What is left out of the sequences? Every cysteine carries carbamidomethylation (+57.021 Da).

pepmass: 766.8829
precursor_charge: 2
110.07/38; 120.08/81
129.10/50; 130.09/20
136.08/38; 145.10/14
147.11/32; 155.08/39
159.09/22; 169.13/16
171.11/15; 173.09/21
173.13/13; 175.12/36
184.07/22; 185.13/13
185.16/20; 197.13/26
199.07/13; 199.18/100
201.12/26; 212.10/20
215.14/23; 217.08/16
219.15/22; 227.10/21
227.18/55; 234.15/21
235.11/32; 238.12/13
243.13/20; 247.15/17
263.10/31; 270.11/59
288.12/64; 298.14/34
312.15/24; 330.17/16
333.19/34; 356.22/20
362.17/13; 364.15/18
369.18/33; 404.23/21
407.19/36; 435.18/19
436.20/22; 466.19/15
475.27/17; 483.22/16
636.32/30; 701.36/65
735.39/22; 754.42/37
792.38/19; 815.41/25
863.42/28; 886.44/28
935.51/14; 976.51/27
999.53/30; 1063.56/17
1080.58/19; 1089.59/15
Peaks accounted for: -
Best hit: no peptide assigned

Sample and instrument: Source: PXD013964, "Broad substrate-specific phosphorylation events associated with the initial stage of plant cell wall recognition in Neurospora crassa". The origin of the sample is Neurospora crassa. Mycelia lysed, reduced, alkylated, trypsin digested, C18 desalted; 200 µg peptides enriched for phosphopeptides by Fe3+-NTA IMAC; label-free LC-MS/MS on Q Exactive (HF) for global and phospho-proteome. Conditions of this sample: strain: FGSC 2489; genotype: wild type; medium: Vogel's salts, pre-grown on 2% sucrose; treatment: D-galacturonic acid + L-rhamnose; dose: 1 mM each; time: 2 minute. Protein digestion was performed with trypsin.